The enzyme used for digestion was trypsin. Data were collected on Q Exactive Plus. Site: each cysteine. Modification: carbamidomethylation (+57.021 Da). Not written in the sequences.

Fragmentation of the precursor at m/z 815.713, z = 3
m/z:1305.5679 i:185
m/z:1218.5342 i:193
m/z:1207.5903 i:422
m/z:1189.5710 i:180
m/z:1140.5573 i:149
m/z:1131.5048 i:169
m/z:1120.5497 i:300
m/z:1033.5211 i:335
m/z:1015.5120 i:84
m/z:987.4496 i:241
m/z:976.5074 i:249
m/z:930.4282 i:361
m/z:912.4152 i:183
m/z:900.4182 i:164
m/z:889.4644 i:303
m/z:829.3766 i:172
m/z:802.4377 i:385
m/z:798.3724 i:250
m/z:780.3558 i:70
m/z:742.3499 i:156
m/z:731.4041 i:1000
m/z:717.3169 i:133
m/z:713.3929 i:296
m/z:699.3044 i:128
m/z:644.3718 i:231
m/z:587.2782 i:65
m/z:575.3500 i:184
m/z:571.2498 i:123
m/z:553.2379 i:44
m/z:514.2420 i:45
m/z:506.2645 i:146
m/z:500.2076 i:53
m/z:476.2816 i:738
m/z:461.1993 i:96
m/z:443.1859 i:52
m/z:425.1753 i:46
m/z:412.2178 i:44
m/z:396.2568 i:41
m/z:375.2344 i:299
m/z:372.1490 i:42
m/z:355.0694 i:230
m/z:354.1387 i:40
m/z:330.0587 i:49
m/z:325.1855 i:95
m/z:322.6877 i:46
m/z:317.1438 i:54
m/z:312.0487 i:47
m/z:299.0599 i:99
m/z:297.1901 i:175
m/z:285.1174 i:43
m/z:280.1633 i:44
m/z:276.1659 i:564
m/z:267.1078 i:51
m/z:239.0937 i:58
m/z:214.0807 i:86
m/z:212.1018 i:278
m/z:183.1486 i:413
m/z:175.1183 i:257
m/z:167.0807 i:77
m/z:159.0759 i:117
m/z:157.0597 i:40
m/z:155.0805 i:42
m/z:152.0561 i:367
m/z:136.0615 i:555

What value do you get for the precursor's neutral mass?
2444.117 Da, i.e. (m/z − 1.00728) × 3.

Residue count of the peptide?
27 amino acid residues.

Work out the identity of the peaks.
internal GP at 155.08; b2 at 159.08; y1 at 175.12; b3-H2O at 212.10; y2 at 276.17; b4 at 317.14; y6-H3PO4++ at 322.69; internal GGPI at 325.19; y3 at 375.23; b6-H2O at 443.19; b6 at 461.20; y4 at 476.28; b7-H2O at 500.21; b8-H2O at 571.25; y5 at 575.35; y6-H3PO4 at 644.37; b9-H2O at 699.30; b9 at 717.32; y7-H3PO4 at 731.40; y6 at 742.35; b10-H2O at 798.37; y8-H3PO4 at 802.44; y7 at 829.38; y9-H3PO4 at 889.46; y8 at 900.42; b12-H2O at 912.42; b12 at 930.43; y10-H3PO4 at 976.51; y9 at 987.45; y11-H3PO4 at 1033.52; y12-H3PO4 at 1120.55; y11 at 1131.50; b14 at 1140.56; y13-H3PO4 at 1207.59; y12 at 1218.53; y13 at 1305.57

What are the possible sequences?
1. ASASGSGAQVGGPISSGSSASS[Phospho]VTVTR, high, 99%

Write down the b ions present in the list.
b2, b4, b6, b9, b12 and b14.

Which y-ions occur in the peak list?
y1, y2, y3, y4, y5, y6, y7, y8, y9, y11, y12 and y13.

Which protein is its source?
Prelamin-A/C (LMNA, P02545), residues 598 to 624.

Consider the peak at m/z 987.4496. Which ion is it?
m/z 987.4496: y9, the last 9 residues (SASSVTVTR), charge 1+.